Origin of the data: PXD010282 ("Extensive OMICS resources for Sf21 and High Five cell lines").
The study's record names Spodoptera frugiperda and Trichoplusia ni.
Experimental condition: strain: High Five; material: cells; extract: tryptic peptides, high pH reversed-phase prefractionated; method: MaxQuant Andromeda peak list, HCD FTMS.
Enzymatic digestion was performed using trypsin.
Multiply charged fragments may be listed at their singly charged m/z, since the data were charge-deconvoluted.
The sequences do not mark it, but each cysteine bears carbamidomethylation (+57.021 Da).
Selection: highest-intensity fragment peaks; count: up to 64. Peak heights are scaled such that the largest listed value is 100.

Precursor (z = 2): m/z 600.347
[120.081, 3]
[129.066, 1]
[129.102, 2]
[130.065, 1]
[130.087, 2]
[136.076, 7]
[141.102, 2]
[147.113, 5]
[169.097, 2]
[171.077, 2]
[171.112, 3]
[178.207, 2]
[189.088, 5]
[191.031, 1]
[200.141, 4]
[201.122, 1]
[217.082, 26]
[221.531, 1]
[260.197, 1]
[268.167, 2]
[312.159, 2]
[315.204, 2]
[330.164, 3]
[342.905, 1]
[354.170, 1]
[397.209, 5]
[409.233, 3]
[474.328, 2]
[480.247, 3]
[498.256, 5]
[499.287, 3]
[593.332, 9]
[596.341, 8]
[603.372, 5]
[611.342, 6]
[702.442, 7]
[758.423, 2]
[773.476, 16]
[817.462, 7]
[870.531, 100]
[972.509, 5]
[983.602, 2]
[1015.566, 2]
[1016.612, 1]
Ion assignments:
129.102 → y1-H2O
130.087 → y1-NH3
141.102 → int PA-CO
147.113 → y1
169.097 → int PA
171.112 → int AV
189.088 → a2
217.082 → b2
260.197 → y2
268.167 → int PAV
312.159 → b3-H2O
330.164 → b3
397.209 → int DLPA
474.328 → y4
480.247 → b5-H2O
498.256 → b5
603.372 → y5
611.342 → int PAVETI
702.442 → y6
773.476 → y7
870.531 → y8
Ranked matches:
* TDLPAVETIIK (almost certain)
Modified residues: none | Formula: C54H94N12O18 | Calculated mass: 1198.6809 Da | Share of listed intensity explained: 75% | Bonds covered: 8 of 10 | From protein: Ubiquitin carboxyl-terminal hydrolase (LOC113503645, A0A7E5WL51) | Organism: Trichoplusia ni | Measured neutral mass: 1198.679 Da | Order taken from the database: T1-D2, T8-I9